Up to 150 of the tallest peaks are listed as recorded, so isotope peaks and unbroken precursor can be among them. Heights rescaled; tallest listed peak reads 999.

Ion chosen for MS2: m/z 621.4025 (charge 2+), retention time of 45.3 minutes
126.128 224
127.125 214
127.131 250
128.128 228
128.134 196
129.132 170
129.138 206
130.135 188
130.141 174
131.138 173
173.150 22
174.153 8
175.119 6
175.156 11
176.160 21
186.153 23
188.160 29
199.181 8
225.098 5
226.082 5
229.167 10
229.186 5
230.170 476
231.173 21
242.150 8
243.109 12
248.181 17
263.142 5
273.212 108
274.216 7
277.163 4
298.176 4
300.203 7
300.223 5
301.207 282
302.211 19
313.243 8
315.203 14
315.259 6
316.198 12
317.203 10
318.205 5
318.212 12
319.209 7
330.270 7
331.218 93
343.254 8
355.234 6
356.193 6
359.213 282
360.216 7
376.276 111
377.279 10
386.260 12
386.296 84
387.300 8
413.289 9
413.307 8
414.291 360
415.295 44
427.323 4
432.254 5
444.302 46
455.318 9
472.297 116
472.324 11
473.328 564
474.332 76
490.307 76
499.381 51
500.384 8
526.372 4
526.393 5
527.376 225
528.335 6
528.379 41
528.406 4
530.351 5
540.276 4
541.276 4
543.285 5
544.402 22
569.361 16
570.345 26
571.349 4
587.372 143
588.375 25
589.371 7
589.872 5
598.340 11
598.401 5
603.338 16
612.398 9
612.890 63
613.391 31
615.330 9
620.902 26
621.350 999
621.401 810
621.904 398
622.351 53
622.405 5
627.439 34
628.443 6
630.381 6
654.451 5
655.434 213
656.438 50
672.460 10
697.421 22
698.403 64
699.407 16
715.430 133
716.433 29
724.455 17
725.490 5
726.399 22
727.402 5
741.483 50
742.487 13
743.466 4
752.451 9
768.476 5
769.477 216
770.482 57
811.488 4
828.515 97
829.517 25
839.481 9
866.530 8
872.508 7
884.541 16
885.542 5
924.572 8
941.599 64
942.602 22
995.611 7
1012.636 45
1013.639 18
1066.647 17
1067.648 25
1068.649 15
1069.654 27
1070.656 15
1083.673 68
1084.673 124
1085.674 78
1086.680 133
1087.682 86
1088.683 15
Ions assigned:
376.276 → y1
473.328 → y2
587.372 → y3
715.430 → y4
828.515 → y5
941.599 → y6
301.207 → b1
414.291 → b2
527.376 → b3
655.434 → b4
769.477 → b5
866.530 → b6
455.318 → y2-H2O
569.361 → y3-H2O
570.345 → y3-NH3
697.421 → y4-H2O
698.403 → y4-NH3
811.488 → y5-NH3
924.572 → y6-NH3
752.451 → b5-NH3
273.212 → a1
386.296 → a2
499.381 → a3
627.439 → a4
741.483 → a5
612.398 → precursor-H2O^2
612.890 → precursor-NH3^2
621.401 → precursor^2
242.150 → int. IQ
243.109 → int. QN
355.234 → int. LIQ
356.193 → int. IQN
230.170 → intact tag
126.128 → tag reporter
127.125 → tag reporter
127.131 → tag reporter
128.128 → tag reporter
128.134 → tag reporter
129.132 → tag reporter
129.138 → tag reporter
130.135 → tag reporter
130.141 → tag reporter
131.138 → tag reporter
231.173 → intact tag iso1
274.216 → a1 iso1
302.211 → b1 iso1
377.279 → y1 iso1
387.300 → a2 iso1
415.295 → b2 iso1
474.332 → y2 iso1
500.384 → a3 iso1
528.379 → b3 iso1
571.349 → y3-NH3 iso1
588.375 → y3 iso1
613.391 → precursor-NH3^2 iso1
621.904 → precursor^2 iso1
622.405 → precursor^2 iso2
628.443 → a4 iso1
656.438 → b4 iso1
699.407 → y4-NH3 iso1
716.433 → y4 iso1
742.487 → a5 iso1
770.482 → b5 iso1
829.517 → y5 iso1
942.602 → y6 iso1
Assignment: [+229.1629]-ALIQNPK[+229.1629] 0.99
Chemical formula: C51[13C]8H102N12[15N]2O14
Precursor error: -0.4 ppm
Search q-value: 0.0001
Source protein: Multidrug resistance protein homolog 65 (Mdr65, Q00748)
Location: 557-563
Neutral mass: 1240.790 Da

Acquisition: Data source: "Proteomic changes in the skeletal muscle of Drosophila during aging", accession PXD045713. The material is from Drosophila melanogaster. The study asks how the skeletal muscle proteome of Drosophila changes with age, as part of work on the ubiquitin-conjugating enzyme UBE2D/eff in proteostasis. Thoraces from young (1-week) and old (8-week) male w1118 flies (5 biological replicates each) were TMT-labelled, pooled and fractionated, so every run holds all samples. Thoraces (50 per sample) homogenised in 8 M urea, LysC/trypsin digestion, TMT 10-plex labelling, pooled, basic pH reverse-phase fractionation, acidic pH C18 nanoLC-MS/MS on Orbitrap Fusion, data-dependent HCD. The sample: run type: fraction series; strain: w1118; material: thorax (skeletal muscle), male; mixed conditions: age 1 week and 8 weeks; fraction: 6. Proteolysis: trypsin. Instrument used: Orbitrap Fusion. Fragmentation used: HCD.